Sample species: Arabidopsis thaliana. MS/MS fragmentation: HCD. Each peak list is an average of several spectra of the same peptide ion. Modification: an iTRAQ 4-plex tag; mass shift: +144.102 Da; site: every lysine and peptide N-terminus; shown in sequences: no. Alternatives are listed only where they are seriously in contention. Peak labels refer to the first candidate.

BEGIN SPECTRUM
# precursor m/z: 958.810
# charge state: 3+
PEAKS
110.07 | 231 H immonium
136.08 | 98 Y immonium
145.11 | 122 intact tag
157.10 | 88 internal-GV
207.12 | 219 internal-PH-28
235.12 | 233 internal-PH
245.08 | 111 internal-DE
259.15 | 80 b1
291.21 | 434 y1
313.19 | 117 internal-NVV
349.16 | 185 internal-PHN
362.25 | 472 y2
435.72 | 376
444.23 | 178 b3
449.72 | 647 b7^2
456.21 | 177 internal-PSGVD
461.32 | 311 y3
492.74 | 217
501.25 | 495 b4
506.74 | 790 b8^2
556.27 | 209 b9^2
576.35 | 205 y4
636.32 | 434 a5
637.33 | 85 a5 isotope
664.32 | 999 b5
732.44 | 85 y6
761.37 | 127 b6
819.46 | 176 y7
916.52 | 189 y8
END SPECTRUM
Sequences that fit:
#1 NNAGYPHNVVFDEDEIPSGVDVAK (99%)
Formula: C121[13C]6H192N32[15N]2O42
Explained intensity: 93%
Bonds covered: 15 of 23
Source protein: Plastocyanin major isoform, chloroplastic (DRT112, P42699)
Protein's organism: Arabidopsis thaliana
Residues the ladder does not order: N2-A3, V10-I16, G19-V20